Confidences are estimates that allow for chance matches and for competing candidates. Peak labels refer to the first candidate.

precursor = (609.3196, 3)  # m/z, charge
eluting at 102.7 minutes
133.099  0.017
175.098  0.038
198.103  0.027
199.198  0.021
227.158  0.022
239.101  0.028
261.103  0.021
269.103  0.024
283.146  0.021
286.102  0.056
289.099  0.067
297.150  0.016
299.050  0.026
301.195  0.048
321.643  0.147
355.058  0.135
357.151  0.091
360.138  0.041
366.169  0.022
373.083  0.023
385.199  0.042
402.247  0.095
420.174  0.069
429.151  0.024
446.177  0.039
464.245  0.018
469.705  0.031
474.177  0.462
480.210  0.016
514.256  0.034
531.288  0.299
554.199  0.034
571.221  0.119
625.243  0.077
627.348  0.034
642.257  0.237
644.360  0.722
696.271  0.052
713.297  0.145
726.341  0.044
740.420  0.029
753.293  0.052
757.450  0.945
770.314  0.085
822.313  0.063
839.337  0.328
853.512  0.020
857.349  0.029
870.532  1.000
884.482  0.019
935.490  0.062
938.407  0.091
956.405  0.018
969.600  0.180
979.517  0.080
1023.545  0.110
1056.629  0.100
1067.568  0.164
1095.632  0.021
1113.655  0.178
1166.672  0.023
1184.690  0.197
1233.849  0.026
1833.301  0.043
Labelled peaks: y7 870.532 | y6 757.450 | y5 644.360 | b4 474.177 | b9-H2O 839.337 | y4 531.288 | b6 642.257 | y11 1184.690 | y8 969.600 | y10 1113.655 | b7 713.297 | b5 571.221 | y9 1056.629 | y3 402.247 | b10-H2O 938.407 | b8 770.314 | b6-NH3 625.243 | b2 289.099 | b7-NH3 696.271 | b8-NH3 753.293 | b3 360.138 | a4 446.177 | b5-NH3 554.199 | y4-NH3 514.256 | y5-NH3 627.348 | y6-NH3 740.420 | b9 857.349 | y11-H2O 1166.672 | y10-H2O 1095.632 | a2 261.103 | y7-NH3 853.512 | b10 956.405
Best hit: (cam)-AC(cam)ANPAAGSVILLENLR
Confidence: very likely, 90%
PTMs: carbamidomethylation on the N-terminus and carbamidomethylation on C2
Theoretical neutral mass: 1824.9516 Da
Intensity explained: 79%
Bonds covered: 13 of 16
Organism: Homo sapiens

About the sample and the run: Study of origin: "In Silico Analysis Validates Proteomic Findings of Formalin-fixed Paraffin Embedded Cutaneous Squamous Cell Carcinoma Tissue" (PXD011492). Species: Homo sapiens. Recorded for this sample: material: skin tissue, formalin-fixed paraffin-embedded, laser-capture microdissected; clinical group: cutaneous squamous cell carcinoma tumor. Digested with trypsin. The data come from LTQ Orbitrap.